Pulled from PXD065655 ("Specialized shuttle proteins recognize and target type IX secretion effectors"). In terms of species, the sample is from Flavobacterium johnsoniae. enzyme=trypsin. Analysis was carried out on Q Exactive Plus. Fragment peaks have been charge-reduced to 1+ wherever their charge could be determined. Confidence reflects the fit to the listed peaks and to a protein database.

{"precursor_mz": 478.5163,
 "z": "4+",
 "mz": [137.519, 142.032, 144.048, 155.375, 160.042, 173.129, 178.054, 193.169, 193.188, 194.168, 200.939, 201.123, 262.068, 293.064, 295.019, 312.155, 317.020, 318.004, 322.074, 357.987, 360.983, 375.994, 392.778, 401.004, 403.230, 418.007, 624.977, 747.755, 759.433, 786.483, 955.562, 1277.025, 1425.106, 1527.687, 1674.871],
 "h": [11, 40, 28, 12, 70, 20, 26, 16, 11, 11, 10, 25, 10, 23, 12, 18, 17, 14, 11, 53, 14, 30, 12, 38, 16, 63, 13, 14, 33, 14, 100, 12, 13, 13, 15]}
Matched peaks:
  403.230 y3
  759.433 y6
  955.562 y8
  201.123 a2
  312.155 internal PVD
Proposed sequence: VEKEVEEIPVDIKVER
How sure: 60%
Alternatives: n/a